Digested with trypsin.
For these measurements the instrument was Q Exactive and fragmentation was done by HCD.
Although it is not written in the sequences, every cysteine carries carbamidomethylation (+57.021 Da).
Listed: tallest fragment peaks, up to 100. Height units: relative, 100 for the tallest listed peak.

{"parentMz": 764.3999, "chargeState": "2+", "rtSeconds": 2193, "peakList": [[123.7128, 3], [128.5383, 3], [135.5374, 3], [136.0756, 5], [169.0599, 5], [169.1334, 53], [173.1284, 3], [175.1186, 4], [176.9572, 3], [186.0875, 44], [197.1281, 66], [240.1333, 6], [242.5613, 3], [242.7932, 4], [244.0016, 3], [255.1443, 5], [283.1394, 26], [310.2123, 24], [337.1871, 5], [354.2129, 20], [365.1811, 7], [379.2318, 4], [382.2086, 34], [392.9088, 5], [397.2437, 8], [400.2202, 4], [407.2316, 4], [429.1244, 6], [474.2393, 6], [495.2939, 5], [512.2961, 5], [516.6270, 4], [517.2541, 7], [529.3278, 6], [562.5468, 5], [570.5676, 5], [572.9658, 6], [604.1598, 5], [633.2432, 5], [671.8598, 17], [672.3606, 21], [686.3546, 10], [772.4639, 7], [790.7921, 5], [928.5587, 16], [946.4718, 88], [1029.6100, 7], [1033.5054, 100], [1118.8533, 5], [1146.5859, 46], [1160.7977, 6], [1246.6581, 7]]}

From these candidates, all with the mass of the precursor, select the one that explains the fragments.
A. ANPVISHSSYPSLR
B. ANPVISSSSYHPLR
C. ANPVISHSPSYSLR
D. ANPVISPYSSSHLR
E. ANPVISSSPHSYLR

D

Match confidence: 0.99
Interpreted peaks:
175.12,y1
512.30,y4
686.35,y6
946.47,y8
1033.51,y9
517.25,y9^2
1146.59,y10
671.86,y12^2
186.09,b2
283.14,b3
382.21,b4
495.29,b5
169.06,b2-NH3
365.18,b4-NH3
255.14,a3
354.21,a4
169.13,int. PV-CO
197.13,int. PV
310.21,int. PVI
397.24,int. PVIS
136.08,immonium Y
672.36,y12^2 isotope